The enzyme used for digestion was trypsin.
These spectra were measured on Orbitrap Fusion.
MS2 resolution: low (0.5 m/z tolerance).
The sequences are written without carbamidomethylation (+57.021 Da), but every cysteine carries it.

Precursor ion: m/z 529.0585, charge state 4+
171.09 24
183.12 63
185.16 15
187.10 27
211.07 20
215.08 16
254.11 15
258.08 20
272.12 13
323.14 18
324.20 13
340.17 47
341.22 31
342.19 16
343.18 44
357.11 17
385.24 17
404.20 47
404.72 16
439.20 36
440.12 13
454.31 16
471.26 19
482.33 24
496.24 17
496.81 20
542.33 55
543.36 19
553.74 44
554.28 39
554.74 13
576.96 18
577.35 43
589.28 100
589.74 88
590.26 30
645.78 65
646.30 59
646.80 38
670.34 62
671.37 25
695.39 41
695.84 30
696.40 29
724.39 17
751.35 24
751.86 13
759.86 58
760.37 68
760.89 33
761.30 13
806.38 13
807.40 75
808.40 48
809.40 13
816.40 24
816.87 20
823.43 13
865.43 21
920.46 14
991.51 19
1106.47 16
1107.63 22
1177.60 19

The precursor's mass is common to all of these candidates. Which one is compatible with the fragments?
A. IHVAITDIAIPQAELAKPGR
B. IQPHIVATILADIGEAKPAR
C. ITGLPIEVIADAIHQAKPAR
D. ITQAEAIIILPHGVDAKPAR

Select C (ITGLPIEVIADAIHQAKPAR).

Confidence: 99%
What each peak is: y3 (343.18), y4 (471.26), y5 (542.33), y6 (670.34), y7 (807.40), y7++ (404.20), y8 (920.46), y9 (991.51), y10 (1106.47), y10++ (553.74), y11 (1177.60), y11++ (589.28), y12++ (645.78), y13++ (695.39), y14++ (760.37), y15++ (816.40), y16++ (865.43), b2 (215.08), b3 (272.12), b4 (385.24), b5 (482.33), b7 (724.39), b8 (823.43), b3-H2O (254.11), a2 (187.10), y4-NH3 or a5 (454.31), y16+++ or b6-H2O (577.35), y5 isotope (543.36), y6 isotope (671.37), y7 isotope (808.40)